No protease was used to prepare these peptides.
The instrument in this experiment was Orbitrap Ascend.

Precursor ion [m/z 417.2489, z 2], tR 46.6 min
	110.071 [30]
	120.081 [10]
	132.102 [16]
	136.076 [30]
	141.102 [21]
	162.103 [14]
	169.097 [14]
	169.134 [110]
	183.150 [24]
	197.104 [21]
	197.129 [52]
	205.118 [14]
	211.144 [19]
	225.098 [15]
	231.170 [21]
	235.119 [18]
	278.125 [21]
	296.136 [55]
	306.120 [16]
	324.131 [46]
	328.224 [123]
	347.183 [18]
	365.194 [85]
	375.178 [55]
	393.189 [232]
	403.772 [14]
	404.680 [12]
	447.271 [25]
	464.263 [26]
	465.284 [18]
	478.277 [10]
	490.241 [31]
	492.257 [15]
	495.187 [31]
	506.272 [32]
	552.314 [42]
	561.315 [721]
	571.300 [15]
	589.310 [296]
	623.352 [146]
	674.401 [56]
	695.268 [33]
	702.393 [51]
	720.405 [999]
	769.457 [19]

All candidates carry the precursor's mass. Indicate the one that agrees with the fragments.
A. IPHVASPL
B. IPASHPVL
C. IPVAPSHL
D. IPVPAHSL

B, namely IPASHPVL. b and y ions with a match: 6 for A, 10 for B, 5 for C and 5 for D.

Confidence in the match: 0.99
Interpreted peaks: 720.405 y7, 589.310 internal-PASHPV, 393.189 internal-PASH, 623.352 y6, 328.224 y3, 169.134 internal-PV-CO, 674.401 a7, 296.136 internal-ASH, 197.129 internal-PV, 702.393 b7, 552.314 y5, 506.272 b5, 490.241 internal-PASHP, 110.071 immonium H, 447.271 y4-H2O, 183.150 a2, 197.104 internal-SH-CO, 278.125 internal-ASH-H2O, 141.102 internal-PA-CO, 231.170 y2, 211.144 b2, 235.119 internal-HP, 465.284 y4, 132.102 y1, 225.098 internal-SH, 169.097 internal-PA, 478.277 a5